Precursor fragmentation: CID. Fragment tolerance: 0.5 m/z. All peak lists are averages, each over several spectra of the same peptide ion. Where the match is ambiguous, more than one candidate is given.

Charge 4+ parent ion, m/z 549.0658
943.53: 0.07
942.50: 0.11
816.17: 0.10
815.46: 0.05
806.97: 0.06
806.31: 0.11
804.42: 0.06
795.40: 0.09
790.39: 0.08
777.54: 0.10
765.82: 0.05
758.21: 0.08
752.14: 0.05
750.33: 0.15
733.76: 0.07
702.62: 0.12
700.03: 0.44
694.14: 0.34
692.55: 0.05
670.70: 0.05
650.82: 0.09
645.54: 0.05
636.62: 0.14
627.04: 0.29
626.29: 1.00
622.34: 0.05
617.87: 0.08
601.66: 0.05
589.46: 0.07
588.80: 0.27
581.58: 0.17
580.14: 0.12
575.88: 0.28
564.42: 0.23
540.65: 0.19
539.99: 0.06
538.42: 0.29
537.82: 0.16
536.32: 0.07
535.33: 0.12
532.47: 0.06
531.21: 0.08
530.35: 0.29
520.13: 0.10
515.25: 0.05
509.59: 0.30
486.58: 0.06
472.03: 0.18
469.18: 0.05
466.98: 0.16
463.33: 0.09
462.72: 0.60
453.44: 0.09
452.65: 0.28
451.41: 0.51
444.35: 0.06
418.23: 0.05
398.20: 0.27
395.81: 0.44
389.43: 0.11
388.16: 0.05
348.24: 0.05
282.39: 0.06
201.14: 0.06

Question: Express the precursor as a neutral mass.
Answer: Result 2192.234 Da; calc: (m/z − 1.00728) × 4.

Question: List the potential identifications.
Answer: (+304.21)-FELTFFSLNPELK(+304.21)
Reliability: 0.99

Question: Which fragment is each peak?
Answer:
m/z 451.41: y1
m/z 564.42: y2
m/z 790.39: y4
m/z 395.81: y4 2+
m/z 509.59: y6 2+
m/z 626.29: y8 2+
m/z 700.03: y9 2+
m/z 581.58: b2
m/z 795.40: b4
m/z 942.50: b5
m/z 588.80: b7 2+
m/z 645.54: b8 2+
m/z 702.62: b9 2+
m/z 815.46: b11 2+
m/z 777.54: b4-H2O
m/z 580.14: b7-H2O 2+
m/z 636.62: b8-H2O 2+
m/z 943.53: b5 isotope

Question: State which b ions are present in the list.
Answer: b2, b4, b5, b7, b8, b9 and b11.

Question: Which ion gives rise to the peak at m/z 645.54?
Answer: That peak, m/z 645.54, is b8 2+: the first 8 residues (FELTFFSL), charge 2+.